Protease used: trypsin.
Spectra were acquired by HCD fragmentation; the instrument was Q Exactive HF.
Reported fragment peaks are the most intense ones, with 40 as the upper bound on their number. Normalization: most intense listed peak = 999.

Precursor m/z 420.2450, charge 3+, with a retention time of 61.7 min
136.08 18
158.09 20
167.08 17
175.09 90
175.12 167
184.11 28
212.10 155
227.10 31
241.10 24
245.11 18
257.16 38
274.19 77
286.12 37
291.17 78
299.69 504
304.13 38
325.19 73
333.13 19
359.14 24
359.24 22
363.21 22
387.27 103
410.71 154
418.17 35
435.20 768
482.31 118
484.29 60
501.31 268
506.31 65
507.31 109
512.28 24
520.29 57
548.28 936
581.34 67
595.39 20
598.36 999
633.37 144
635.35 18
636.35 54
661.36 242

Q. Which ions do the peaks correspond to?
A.
175.12 → y1
274.19 → y2
387.27 → y3
501.31 → y4
598.36 → y5
299.69 → y5^2
435.20 → b3
548.28 → b4
661.36 → b5
158.09 → y1-NH3
257.16 → y2-NH3
484.29 → y4-NH3
581.34 → y5-NH3
291.17 → y5-NH3^2
418.17 → b3-NH3
520.29 → a4
633.37 → a5
184.11 → internal PN-CO
212.10 → internal PN
325.19 → internal IPN
136.08 → Y immonium

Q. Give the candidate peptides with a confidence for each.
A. RYDLIPNIVR
Conf.: high
Other candidates: nothing close

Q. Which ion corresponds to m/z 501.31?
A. m/z 501.31 is identified as y4, representing the last 4 residues (NIVR), charge 1+.

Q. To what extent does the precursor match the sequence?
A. Computed m/z 420.2471, giving -4.9 ppm error.

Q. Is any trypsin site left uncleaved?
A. Missed cleavage count: 1; located after R1.

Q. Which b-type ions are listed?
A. b3, b4 and b5.